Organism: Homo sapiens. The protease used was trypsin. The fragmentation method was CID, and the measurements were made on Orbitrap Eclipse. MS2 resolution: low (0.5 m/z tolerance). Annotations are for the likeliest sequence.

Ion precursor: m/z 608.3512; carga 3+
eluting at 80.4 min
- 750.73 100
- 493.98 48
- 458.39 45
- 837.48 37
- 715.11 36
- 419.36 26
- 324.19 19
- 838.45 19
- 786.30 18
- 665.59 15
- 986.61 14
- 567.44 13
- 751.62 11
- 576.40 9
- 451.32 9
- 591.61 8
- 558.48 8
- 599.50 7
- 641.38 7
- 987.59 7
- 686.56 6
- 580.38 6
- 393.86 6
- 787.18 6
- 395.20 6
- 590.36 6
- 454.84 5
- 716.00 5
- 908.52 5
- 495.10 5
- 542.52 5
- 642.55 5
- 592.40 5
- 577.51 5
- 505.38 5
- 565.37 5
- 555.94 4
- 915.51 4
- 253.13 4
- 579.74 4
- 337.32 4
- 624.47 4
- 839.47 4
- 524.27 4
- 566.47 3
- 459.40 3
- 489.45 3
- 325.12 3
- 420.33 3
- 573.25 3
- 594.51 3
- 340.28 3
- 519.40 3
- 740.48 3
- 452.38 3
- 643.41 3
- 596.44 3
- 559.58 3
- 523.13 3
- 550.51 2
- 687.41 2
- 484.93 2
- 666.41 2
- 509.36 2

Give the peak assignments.
253.13  y2 +PH
324.19  y3 +A
395.20  y4 +A
641.38  y6 +FV
740.48  y7 +V
837.48  y8 +P
419.36  y8(2+)
908.52  y9 +A
454.84  y9(2+)
519.40  y10(2+) +E
624.47  y12(2+) +PL
489.45  b2 +[+304.2071]-IA
576.40  b3 +S
915.51  b6 +PLE
458.39  b6(2+)
986.61  b7 +A
493.98  b7(2+)
665.59  b10(2+) +PVF
715.11  b11(2+) +V
750.73  b12(2+) +A
786.30  b13(2+) +A
838.45  y8 iso1
987.59  b7 iso1

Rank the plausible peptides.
{"[+304.2071]-IASPLEAPVFVAAPH": "99%"}